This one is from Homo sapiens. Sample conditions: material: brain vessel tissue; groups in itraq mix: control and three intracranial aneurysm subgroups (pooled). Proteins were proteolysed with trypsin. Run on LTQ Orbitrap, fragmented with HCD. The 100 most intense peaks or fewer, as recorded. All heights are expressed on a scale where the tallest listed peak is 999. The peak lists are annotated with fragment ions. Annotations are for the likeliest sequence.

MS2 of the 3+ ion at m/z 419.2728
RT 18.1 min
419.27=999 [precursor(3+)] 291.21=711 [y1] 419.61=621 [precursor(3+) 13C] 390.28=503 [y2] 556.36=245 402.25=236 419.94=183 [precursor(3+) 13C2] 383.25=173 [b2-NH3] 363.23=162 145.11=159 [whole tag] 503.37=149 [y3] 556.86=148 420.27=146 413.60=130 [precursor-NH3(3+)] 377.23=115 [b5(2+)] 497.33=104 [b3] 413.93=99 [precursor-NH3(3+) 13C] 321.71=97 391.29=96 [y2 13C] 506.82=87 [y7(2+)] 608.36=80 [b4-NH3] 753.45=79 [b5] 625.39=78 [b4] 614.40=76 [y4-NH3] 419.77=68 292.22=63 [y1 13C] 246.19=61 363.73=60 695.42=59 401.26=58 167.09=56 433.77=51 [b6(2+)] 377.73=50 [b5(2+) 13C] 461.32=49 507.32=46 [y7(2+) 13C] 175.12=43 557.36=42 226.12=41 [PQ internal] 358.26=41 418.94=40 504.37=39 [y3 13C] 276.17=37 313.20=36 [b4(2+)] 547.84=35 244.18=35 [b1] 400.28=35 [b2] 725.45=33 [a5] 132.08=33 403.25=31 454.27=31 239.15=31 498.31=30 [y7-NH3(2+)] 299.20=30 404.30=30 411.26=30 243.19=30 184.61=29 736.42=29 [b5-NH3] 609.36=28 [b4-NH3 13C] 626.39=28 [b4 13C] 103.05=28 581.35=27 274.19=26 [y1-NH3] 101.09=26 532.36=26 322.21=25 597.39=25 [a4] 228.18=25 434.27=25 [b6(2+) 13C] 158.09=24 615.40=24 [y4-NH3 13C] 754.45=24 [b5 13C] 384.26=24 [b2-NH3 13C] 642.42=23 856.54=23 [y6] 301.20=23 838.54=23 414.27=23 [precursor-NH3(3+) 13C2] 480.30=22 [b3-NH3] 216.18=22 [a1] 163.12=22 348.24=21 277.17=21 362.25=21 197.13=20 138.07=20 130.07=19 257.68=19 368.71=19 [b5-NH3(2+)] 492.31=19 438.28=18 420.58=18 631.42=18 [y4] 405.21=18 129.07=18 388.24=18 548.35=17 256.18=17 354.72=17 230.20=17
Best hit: (itraq4)-VRPQQLVK(itraq4)
Probability: 99%
Calculated monoisotopic mass: 1254.8016 Da; Error: -4.0 ppm; Intensity explained: 67%; Backbone bonds with an ion: 7 of 7; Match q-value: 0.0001; Order not fixed by the main ion series: none